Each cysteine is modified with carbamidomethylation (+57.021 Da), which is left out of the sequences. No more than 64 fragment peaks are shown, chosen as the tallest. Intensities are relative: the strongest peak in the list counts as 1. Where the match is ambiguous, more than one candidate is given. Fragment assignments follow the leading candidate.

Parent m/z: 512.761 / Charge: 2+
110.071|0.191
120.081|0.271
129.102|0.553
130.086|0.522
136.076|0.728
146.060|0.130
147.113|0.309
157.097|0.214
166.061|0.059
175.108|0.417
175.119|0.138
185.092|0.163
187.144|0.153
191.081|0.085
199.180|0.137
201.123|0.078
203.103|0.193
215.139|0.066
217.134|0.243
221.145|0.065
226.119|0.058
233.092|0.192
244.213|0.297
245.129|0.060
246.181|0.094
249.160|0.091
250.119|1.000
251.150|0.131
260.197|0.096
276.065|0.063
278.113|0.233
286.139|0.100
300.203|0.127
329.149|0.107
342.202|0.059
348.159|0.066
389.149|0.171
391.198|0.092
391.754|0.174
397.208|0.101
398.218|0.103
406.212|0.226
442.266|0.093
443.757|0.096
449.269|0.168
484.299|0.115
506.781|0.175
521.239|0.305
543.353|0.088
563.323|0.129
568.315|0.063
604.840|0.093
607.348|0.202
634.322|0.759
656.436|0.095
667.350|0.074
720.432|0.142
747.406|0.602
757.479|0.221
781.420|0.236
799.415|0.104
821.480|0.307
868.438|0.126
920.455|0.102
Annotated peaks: 250.12: a2, 634.32: y5, 136.08: imm(Y), 747.41: y6, 129.10: y1-H2O, 130.09: y1-NH3, 147.11: y1, 521.24: y4, 278.11: b2, 406.21: y3, 389.15: internal-LDC, 246.18: y2, 391.20: b3, 342.20: internal-ILD
Plausible peptides:
  NYILDCVK	almost certain
Modified residues: only the fixed ones | Molecular formula: C45H73N11O14S | Monoisotopic mass: 1023.5059 Da | Explained intensity: 45% | Cleavages seen: 6 of 7 | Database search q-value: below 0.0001 | Source protein: Vacuolar protein sorting 35, putative (EHI_041950, C4M4G0) | Residues: 150-157 | Precursor neutral mass: 1023.507 Da | Residues the ladder does not order: N1-Y2

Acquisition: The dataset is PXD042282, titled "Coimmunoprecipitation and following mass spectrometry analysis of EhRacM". The origin of the sample is Entamoeba histolytica HM-1:IMSS. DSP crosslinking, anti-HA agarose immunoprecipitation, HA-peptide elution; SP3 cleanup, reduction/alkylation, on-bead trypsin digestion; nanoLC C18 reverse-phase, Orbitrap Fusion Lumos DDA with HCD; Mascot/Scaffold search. Conditions of this sample: strain: HM-1:IMSS; material: trophozoites; genotype: HA-EhRacM overexpression; treatment: DSP crosslinking; medium: BIS medium; extract: anti-HA co-immunoprecipitation eluate. Digest: trypsin. Which instrument? Orbitrap Fusion Lumos.